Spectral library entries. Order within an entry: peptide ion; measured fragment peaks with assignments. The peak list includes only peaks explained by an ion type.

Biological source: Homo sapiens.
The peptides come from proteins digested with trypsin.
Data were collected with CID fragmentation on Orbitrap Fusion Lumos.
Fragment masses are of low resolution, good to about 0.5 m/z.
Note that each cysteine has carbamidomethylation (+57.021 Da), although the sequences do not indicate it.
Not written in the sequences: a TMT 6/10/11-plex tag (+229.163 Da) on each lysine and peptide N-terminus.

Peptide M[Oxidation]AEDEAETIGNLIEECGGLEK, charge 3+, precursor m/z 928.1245
376.25  28% [y1]
505.27  32% [y2]
506.22  7% [y2 iso1]
618.35  18% [y3]
675.32  18% [y4]
732.39  20% [y5]
733.41  10% [y5 iso1]
760.66  100% [b12(2+)]
816.66  16% [b13(2+)]
892.31  37% [b6]
893.45  19% [b6 iso1]
1021.42  28% [y7 or b7]
1083.35  11% [b18(2+)]
1122.42  10% [b8]
1140.00  27% [b19(2+)]
1150.52  20% [y8]
1204.43  22% [b20(2+)]
1217.47  8% [b9-H2O]
1235.46  45% [b9]
1236.48  38% [b9 iso1]
1263.54  15% [y9]
1632.65  9% [b13]
1633.63  10% [b13 iso1]
Probability correct: 0.99

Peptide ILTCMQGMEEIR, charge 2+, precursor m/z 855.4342
288.17  21% [y2]
343.21  24% [b1]
456.35  28% [b2]
734.39  42% [y6]
846.44  29% [precursor-H2O(2+)]
976.50  31% [b6]
1153.47  32% [y9]
1254.50  75% [y10]
1293.55  35% [b9]
1367.57  100% [y11]
1422.61  69% [b10]
Probability correct: 0.99

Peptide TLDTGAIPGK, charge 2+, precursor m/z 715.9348
331.16  9% [b1]
376.24  35% [y1]
377.23  12% [y1 iso1]
530.33  100% [y3]
559.28  48% [b3]
643.44  11% [y4]
707.39  51% [precursor-H2O(2+)]
771.57  8% [y6]
788.42  24% [b6]
872.47  24% [y7]
901.50  41% [b7]
1055.47  10% [b9]
Probability correct: 0.99

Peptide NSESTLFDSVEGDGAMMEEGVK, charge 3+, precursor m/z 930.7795
376.27  100% [y1]
377.26  21% [y1 iso1]
475.28  22% [y2]
532.34  41% [y3]
661.43  24% [y4]
790.44  32% [y5]
791.45  15% [y5 iso1]
834.63  25% [y14(2+) or b14(2+)]
861.38  52% [b6]
862.36  23% [b6 iso1]
869.77  18% [b15(2+)]
921.47  25% [y6]
935.80  13% [b16(2+)]
1001.21  25% [b17(2+)]
1008.46  30% [b7]
1009.52  16% [b7 iso1]
1052.51  26% [y7]
1053.49  17% [y7 iso1]
1065.90  18% [b18(2+)]
1123.49  20% [b8 or y8]
1158.82  59% [b20(2+)]
1207.93  26% [b21(2+)]
1309.59  27% [b10]
1438.60  24% [b11]
1439.62  23% [b11 iso1]
Probability correct: 0.99